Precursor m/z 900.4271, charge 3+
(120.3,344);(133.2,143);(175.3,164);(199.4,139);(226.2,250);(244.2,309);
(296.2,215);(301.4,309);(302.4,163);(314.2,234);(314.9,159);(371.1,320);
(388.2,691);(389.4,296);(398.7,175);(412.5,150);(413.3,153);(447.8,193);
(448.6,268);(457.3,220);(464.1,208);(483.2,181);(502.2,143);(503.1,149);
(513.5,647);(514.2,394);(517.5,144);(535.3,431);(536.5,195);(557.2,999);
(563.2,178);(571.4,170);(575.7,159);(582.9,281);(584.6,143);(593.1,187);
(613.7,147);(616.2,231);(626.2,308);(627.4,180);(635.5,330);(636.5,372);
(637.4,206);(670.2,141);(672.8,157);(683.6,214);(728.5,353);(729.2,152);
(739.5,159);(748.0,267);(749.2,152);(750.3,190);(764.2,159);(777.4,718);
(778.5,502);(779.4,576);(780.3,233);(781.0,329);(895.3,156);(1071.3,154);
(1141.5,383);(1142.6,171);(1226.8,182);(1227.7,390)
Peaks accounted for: 244.2 -> y2 +PK; 301.4 -> y3 +G; 388.2 -> y4 +S; 535.3 -> y5 +F; 636.5 -> y6 +T; 1226.8 -> y12; 413.3 -> b4; 781.0 -> b15²⁺; 226.2 -> y2-H2O; 728.5 -> b14-H2O²⁺; 120.3 -> imm F; 536.5 -> y5+i; 637.4 -> y6+i
First choice: LPSN(deam)VDQSALSC(cam)SLSADGM(ox)LTFSGPK
Est. probability: 65%
Other candidates: LPSNVDQ(deam)SALSC(cam)SLSADGM(ox)LTFSGPK [15%]; LPSNVDQSALSC(cam)SLSADGM(ox)LTFSGPK via the M+1 peak [5%]
Protein: Alpha-crystallin A chain (Cryaa, P24622)
Taxon: Mus musculus
Neutral mass: 2698.259 Da

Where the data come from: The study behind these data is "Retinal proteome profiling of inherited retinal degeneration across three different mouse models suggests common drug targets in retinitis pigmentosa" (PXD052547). The biological material was derived from Mus musculus. Recorded for this sample: material: retina; genotype: RhoP23H/WT heterozygous; health: retinitis pigmentosa model (autosomal dominant). Digestion of the proteins employed trypsin. The spectra come from Orbitrap Fusion Lumos, and fragmentation was by HCD. Fragments were measured at unit resolution, so match them within 0.5 m/z.